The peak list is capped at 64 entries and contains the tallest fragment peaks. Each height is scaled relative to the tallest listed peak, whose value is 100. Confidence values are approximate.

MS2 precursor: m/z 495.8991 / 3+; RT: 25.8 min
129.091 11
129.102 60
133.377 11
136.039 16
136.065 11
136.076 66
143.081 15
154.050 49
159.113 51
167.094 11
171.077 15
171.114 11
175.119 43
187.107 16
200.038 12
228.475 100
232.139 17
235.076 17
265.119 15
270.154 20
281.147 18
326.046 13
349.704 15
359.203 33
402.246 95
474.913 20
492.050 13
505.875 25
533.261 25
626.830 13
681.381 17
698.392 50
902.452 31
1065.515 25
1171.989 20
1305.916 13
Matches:
  SM(+15.99)SVYCTPNKPSR, probability 99%
Modifications: oxidation on M2; Formula: C61H100N18O21S2; Error: +0.2 ppm; Cleavages seen: 6 of 12; Protein: Sarcoplasmic/endoplasmic reticulum calcium ATPase 2 (ATP2A2, P16615); Observed mass: 1484.675 Da
Marked peaks:
- Imm-Y, 136.076
- y(6), 698.392
- y(1), 175.119
- y(3), 359.203
- y(8), 902.452
- y(9)++, 533.261
- y(9), 1065.515
- b(2), 235.076
- y(6)++, 349.704
- b(2)-CH4SO, 171.077

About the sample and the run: Organism of origin: Homo sapiens. The sample: strain: HEK-293T; material: nuclear extract; extract: mNeonGreen-Trap immunoprecipitation. The proteins were cleaved with trypsin. Which instrument and fragmentation? Orbitrap Exploris 480 and HCD.